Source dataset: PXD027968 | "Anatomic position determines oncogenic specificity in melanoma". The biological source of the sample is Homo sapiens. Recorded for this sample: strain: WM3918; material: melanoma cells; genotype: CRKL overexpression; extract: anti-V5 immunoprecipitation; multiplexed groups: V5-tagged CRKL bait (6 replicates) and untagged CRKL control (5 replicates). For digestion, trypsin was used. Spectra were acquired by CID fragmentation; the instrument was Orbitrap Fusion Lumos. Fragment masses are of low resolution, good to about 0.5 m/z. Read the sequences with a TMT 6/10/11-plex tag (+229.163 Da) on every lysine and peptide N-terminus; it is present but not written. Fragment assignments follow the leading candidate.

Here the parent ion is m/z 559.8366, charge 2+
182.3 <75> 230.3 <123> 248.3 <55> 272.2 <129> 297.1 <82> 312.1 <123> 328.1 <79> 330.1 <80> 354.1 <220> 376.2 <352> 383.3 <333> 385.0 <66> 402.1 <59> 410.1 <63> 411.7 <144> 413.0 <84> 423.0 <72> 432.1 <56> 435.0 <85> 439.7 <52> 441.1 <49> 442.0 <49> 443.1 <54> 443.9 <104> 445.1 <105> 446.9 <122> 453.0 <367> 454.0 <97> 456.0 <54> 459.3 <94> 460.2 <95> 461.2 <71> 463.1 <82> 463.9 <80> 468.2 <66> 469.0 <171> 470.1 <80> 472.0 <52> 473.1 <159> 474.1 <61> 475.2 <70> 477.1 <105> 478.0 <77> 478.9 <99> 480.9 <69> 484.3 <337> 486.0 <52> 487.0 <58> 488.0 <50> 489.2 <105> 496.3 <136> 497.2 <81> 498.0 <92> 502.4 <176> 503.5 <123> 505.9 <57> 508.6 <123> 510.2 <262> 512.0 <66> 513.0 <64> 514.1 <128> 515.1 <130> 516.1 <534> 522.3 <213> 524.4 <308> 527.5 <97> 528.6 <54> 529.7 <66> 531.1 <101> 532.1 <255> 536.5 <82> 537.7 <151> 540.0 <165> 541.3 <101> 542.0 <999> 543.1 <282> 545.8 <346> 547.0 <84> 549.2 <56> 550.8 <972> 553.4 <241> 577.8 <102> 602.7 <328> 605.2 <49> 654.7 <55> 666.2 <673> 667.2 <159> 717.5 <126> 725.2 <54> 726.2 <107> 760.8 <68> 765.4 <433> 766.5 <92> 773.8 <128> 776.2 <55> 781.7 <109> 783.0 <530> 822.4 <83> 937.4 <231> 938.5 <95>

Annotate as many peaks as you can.
297.1 y2
354.1 y3
453.0 y4
776.2 y7
553.4 b3
666.2 b4
765.4 b5
822.4 b6
937.4 b7
550.8 precursor-H2O++
454.0 y4 13C
667.2 b4 13C
766.5 b5 13C
938.5 b7 13C

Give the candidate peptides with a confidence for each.
1. IPIIVGDY (prob. 98%)

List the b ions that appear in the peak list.
b3, b4, b5, b6 and b7.

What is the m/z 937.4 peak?
m/z 937.4 is due to b7, that is, the first 7 residues (IPIIVGD), charge 1+.

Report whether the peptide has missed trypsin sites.
No missed cleavages.

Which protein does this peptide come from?
Sorting nexin-9 (SNX9, Q9Y5X1), residues 232 to 239.